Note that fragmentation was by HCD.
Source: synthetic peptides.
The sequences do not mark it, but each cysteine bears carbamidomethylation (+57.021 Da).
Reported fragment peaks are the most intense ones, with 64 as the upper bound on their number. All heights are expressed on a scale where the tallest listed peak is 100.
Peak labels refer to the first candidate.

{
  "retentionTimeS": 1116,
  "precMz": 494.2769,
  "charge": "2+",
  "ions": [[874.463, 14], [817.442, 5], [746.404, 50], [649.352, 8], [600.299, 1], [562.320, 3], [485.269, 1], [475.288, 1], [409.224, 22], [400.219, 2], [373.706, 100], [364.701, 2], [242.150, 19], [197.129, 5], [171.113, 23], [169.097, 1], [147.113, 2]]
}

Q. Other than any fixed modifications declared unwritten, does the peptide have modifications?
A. Negative.

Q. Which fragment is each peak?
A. 147.11 is y1, 475.29 is y4, 562.32 is y5, 649.35 is y6, 746.40 is y7, 373.71 is y7^2, 817.44 is y8, 409.22 is y8^2, 874.46 is y9, 171.11 is b2, 242.15 is b3, 364.70 is y7-H2O^2, 400.22 is y8-H2O^2, 485.27 is parent-H2O^2, 169.10 is int(AP), 600.30 is int(PSSTQV)

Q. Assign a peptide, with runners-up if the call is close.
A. LGAPSSTQVK (firm, 99%)

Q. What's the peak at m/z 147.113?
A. You are looking at y1 at m/z 147.113, which corresponds to the last residue (K), charge 1+.

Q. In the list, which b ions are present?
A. b2 and b3.

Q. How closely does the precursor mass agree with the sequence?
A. Error -0.4 ppm vs. calculated m/z 494.2771.

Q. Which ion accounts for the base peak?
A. At m/z 373.706 the ion is y7^2, which denotes the last 7 residues (PSSTQVK), charge 2+.